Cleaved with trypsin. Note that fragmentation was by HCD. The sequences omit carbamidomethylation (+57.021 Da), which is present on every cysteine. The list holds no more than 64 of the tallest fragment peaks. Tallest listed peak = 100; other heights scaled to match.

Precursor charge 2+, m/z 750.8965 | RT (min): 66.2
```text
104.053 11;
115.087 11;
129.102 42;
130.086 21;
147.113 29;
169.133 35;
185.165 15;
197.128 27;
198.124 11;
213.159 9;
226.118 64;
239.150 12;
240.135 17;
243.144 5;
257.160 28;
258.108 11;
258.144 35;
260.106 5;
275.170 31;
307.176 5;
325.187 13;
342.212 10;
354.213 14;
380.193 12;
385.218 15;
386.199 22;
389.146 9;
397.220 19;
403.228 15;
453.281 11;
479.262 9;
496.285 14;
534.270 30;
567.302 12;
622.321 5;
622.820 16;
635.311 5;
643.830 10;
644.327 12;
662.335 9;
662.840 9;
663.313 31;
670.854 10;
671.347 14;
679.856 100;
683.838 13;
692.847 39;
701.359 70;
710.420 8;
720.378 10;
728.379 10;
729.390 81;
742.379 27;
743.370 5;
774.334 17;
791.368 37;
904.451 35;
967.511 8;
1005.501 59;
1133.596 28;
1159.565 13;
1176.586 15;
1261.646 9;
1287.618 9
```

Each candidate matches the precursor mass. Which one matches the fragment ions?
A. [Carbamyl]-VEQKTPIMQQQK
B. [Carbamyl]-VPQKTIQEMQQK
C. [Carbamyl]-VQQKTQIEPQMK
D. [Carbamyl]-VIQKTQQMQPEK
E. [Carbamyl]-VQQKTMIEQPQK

B

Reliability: 0.99
Labelled peaks: 104.053 Imm-M, 115.087 a1, 129.102 y1-18, 130.086 y1-17, 147.113 y1, 198.124 internal PQ-28, 226.118 internal PQ, 240.135 b2, 257.160 y2-18, 258.108 internal QE, 258.144 y2-17, 260.106 internal MQ, 275.170 y2, 354.213 internal PQK, 385.218 y3-18, 386.199 y3-17, 389.146 internal QEM, 403.228 y3, 479.262 b4-17, 496.285 b4, 534.270 y4, 567.302 y9^2+, 622.321 y10-18^2+, 622.820 y10-17^2+, 663.313 y5, 670.854 y11-18^2+, 671.347 y11-17^2+, 679.856 y11^2+, 710.420 b6, 742.379 precursor-17^2+, 791.368 y6, 904.451 y7, 967.511 b8, 1005.501 y8, 1133.596 y9, 1261.646 y10